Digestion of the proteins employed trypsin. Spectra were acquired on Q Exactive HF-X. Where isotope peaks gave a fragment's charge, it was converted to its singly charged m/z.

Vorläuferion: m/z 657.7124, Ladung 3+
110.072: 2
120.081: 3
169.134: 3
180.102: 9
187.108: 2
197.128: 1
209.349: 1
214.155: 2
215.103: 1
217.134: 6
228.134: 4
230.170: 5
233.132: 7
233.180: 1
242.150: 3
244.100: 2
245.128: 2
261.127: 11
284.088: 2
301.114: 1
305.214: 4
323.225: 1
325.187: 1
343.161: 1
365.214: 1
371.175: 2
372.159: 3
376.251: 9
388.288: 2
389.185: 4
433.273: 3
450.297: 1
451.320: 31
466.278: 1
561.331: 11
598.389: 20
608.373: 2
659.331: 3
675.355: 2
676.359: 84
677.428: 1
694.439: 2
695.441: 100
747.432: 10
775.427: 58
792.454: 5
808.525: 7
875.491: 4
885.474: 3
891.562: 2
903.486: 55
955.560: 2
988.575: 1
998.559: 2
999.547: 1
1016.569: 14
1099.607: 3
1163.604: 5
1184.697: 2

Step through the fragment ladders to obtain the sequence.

The precursor at m/z 657.7124, charge 3+, has a neutral mass of 1970.115 Da.

Start at 19.018 (water plus a proton) and follow the y series from the C-terminus:
y1 451.320: +432.302 = K(+304.21)
y2 598.389: +147.069 = F
y3 695.441: +97.052 = P
y4 808.525: +113.084 = L/I
y5 955.560: +147.035 = M(+15.99)
MH+ - last y ion: 1015.56 = an unassigned stretch

b ladder as read from the N-terminus, with a proton (1.007) as the base:
b1 376.251: +375.244 = A with the terminal +304.21
b2 433.273: +57.022 = G
b3 561.331: +128.058 = Q
b4 676.359: +115.028 = D
b5 775.427: +99.068 = V
b6 903.486: +128.059 = Q
b7 1016.569: +113.083 = L/I
b8 1163.604: +147.035 = M(+15.99)

The assignment is (+304.21)-AGQDVQIM(+15.99)IPFK(+304.21), and calculation gives its mass as 1970.116 Da. The mass differences alone cannot distinguish L from I.

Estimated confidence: 99%
Labelled peaks: immonium F at 120.08, int(DV-CO) at 187.11, int(QI-CO) at 214.16, int(DV) at 215.10, int(PF-CO) at 217.13, int(VQ) at 228.13, int(IM(+15.99)-CO) at 233.13, int(QI) at 242.15, int(PF) at 245.13, int(IM(+15.99)) at 261.13, int(GQD) at 301.11, whole tag at 305.21, int(QDV) at 343.16, b1 at 376.25, int(QIM(+15.99)) at 389.19, b2 at 433.27, y1 at 451.32, b3 at 561.33, y2 at 598.39, b4-NH3 at 659.33, b4 at 676.36, y3-H2O at 677.43, y3 at 695.44, a5 at 747.43, b5 at 775.43, y4 at 808.53, a6 at 875.49, b6-H2O at 885.47, y5-CH4SO at 891.56, b6 at 903.49, y5 at 955.56, a7 at 988.58, b7-H2O at 998.56, b7-NH3 at 999.55, b7 at 1016.57, b8-CH4SO at 1099.61, b8 at 1163.60